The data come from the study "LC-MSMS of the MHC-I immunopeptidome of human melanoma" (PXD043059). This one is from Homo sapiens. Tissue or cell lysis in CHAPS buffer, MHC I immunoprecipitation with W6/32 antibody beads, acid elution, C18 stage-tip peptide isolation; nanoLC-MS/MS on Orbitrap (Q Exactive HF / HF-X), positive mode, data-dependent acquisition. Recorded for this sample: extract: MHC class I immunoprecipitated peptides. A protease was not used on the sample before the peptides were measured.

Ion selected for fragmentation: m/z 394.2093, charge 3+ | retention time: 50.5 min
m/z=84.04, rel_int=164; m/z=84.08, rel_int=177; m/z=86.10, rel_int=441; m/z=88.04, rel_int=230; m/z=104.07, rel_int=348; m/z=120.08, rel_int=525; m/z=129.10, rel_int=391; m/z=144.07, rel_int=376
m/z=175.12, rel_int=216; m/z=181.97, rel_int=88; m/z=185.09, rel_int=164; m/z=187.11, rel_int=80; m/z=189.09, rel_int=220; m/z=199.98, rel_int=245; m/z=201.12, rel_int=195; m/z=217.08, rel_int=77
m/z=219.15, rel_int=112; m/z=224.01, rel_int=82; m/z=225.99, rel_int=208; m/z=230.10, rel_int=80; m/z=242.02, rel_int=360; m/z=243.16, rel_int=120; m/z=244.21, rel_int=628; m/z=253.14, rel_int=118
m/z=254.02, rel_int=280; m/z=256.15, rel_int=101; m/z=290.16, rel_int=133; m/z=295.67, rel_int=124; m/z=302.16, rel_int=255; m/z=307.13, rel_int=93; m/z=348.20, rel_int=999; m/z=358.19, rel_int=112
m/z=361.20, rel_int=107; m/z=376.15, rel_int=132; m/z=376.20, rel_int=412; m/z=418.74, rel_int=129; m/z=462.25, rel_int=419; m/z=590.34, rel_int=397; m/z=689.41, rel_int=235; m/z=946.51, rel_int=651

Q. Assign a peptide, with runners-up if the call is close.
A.
#1 DTQFVKTWR (99%)

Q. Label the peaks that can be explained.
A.
mz,ion
120.08,imm F
462.25,y3
590.34,y4
689.41,y5
88.04,a1
189.09,a2
175.12,y1
84.08,imm K-NH3
84.04,imm Q-NH3
418.74,y6++
295.67,y4++
361.20,y2
217.08,b2

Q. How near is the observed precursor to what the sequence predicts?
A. The expected m/z is 394.2085, making the error +2.0 ppm.

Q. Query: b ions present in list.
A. b2.